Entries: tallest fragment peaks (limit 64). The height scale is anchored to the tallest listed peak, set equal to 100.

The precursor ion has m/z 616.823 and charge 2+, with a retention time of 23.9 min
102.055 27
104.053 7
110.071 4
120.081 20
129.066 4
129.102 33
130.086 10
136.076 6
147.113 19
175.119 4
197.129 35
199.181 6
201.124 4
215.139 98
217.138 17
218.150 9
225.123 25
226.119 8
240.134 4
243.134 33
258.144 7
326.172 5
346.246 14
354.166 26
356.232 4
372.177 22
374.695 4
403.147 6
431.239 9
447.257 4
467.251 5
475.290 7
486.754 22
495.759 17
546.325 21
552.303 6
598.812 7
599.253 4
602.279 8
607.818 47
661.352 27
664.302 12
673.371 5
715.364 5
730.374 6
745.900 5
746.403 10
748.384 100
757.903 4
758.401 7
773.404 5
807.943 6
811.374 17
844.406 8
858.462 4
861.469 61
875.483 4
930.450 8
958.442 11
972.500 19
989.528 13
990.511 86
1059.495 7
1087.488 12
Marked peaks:
y1	147.11
y2	218.15
y3	346.25
y4	475.29
y5	546.33
y6	661.35
y7	748.38
y7(2+)	374.70
y8	861.47
y8(2+)	431.24
y9	990.51
y9(2+)	495.76
y10(2+)	552.30
b2	243.13
b3	372.18
y1-18	129.10
y1-17	130.09
y2-17	201.12
y7-18	730.37
y9-18	972.50
y9-18(2+)	486.75
b2-18	225.12
b3-18	354.17
b4-18	467.25
a1	102.06
a2	215.14
p-18(2+)	607.82
int EK-18	240.13
int EK	258.14
int SDAE	403.15
Plausible peptides:
1. EIELSDAEKAK (secure)
Calculated monoisotopic mass: 1231.6296 Da; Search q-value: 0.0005; Protein: Malate dehydrogenase (mdh, F0RGC3); Species: Cellulophaga lytica; Specificity: one end was not made by the enzyme; Residues whose order the peaks leave open: none

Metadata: Species in the dataset: Cellulophaga lytica and Pseudosulfitobacter pseudonitzschiae. Conditions of this sample: material: cells from agar colonies; medium: RMAR agar (1.2% agar). The proteins had been digested by trypsin. MS/MS on Orbitrap Exploris 480, fragmentation by HCD.